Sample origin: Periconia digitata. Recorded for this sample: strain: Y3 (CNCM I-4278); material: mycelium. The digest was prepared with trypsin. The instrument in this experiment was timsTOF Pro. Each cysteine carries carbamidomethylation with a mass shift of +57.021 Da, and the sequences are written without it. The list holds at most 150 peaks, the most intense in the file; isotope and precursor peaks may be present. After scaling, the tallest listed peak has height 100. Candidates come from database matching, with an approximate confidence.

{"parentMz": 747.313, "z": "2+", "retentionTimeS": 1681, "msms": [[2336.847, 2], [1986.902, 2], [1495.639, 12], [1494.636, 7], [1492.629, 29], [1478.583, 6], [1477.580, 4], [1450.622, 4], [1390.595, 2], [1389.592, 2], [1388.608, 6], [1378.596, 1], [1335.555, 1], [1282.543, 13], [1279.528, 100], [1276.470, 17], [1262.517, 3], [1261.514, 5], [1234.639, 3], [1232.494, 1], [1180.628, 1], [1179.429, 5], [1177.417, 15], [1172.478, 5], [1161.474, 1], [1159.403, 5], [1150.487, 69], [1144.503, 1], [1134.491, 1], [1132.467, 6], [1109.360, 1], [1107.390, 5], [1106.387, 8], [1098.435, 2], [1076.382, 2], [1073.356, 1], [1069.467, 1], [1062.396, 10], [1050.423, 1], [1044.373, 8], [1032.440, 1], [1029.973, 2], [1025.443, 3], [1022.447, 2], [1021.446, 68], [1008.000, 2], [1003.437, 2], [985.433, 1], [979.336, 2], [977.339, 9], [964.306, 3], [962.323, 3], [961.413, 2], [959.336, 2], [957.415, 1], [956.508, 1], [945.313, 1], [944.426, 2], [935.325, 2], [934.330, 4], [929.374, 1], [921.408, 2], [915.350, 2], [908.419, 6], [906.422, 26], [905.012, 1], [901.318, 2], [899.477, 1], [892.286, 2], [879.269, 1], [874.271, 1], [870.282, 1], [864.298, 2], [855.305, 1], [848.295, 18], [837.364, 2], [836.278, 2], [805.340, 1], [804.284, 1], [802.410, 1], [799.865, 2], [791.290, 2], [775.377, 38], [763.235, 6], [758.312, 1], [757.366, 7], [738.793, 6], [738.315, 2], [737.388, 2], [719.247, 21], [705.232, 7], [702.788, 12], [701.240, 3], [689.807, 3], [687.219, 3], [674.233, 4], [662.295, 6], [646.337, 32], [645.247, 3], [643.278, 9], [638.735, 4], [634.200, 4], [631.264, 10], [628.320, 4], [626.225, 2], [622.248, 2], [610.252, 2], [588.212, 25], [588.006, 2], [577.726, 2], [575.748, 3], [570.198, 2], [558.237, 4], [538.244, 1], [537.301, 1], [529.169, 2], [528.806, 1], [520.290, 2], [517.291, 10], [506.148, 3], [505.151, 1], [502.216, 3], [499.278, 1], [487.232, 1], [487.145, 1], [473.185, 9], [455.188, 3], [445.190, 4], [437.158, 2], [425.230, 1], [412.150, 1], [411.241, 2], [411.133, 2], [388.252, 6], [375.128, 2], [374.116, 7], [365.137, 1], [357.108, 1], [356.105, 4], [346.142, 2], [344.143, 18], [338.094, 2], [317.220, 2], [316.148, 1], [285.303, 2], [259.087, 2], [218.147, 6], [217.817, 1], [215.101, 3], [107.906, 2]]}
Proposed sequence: DVEEDMEEEAVKA, 99%
Theoretical neutral mass: 1492.6239 Da
Share of listed intensity explained: 67%
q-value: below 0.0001
Protein match: Uncharacterized protein (PDIGIT_LOCUS1838, A0A9W4U3Y3)
Observed mass: 1492.611 Da
Order not shown by the fragments: none
Identified fragments: b(2) 215.101; y(2) 218.147; a(3) 316.148; y(3) 317.220; b(3) 344.143; int(EED-H2O) 356.105; int(EED-H2O) iso1 357.108; int(EED) 374.116; y(4) 388.252; a(4) 445.190; b(4) 473.185; y(5)-H2O 499.278; y(9)-H2O++ 502.216; y(5) 517.291; b(5)-H2O 570.198; y(10)++ 575.748; b(5) 588.212; y(6)-H2O 628.320; y(11)-H2O++ 631.264; y(6) 646.337; y(12)++ 689.807; b(6)-H2O 701.240; b(12)++ 702.788; b(6) 719.247; precursor-H2O++ 738.315; precursor-NH3++ 738.793; y(7)-H2O 757.366; y(7) 775.377; b(7) 848.295; y(8) 906.422; b(8)-H2O 959.336; b(8) 977.339; y(9)-H2O 1003.437; y(9) 1021.446; y(9) iso1 1022.447; b(9) 1106.387; b(9) iso1 1107.390; y(10)-H2O 1132.467; y(10) 1150.487; b(10)-H2O 1159.403; b(10) 1177.417; y(11)-H2O 1261.514; y(11)-H2O iso1 1262.517; b(11) 1276.470; y(11) 1279.528; y(12) 1378.596